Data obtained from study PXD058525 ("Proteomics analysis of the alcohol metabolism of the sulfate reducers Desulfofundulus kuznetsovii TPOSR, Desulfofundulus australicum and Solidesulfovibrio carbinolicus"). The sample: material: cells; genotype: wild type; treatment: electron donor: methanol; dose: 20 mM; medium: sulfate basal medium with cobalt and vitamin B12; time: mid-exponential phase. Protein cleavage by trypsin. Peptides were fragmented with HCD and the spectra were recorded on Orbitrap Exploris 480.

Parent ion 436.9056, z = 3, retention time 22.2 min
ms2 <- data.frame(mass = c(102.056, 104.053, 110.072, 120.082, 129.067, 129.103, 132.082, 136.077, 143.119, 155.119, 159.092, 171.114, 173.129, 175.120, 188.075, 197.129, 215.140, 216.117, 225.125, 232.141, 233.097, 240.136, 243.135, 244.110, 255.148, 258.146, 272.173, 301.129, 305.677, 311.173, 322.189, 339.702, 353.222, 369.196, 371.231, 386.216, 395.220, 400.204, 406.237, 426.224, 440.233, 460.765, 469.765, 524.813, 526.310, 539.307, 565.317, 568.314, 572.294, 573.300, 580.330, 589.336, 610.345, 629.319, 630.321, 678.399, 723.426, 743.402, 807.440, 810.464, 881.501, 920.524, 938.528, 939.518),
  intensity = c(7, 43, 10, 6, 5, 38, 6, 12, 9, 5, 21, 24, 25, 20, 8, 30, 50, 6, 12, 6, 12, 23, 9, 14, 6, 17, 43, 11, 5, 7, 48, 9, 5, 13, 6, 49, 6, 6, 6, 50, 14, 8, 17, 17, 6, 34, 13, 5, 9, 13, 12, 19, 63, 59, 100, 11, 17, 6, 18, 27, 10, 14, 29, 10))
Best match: MEKIELKDFR [99%]
Modifications: none; Elemental formula: C58H97N15O17S; Monoisotopic mass: 1307.6908 Da; Mass error: +3.2 ppm; Share of listed intensity explained: 22%; Backbone bonds with an ion: 8 of 9; Protein match: SufD family Fe-S cluster assembly protein (C3Y92_11280, A0A4P6HNY0); Order not fixed by the main ion series: K7-D8
Ion assignments:
322.189 → y2
104.053 → immonium M
175.120 → y1
589.336 → y9++
807.440 → y6
524.813 → y8++
920.524 → y7
565.317 → y4
580.330 → y9-H2O++
233.097 → a2
678.399 → y5
339.702 → y5++
460.765 → y7++
102.056 → immonium E
395.220 → y6-H2O++
120.082 → immonium F
Likely interfering peptide: LGSLGASIAIGHGR (3+, m/z 436.92): b2 171.114, y2 232.141, b3 258.146, b4 371.231, y4 426.224, y5 539.307, y6 610.345, y7 723.426, y8 810.464, y9 881.501, y10 938.528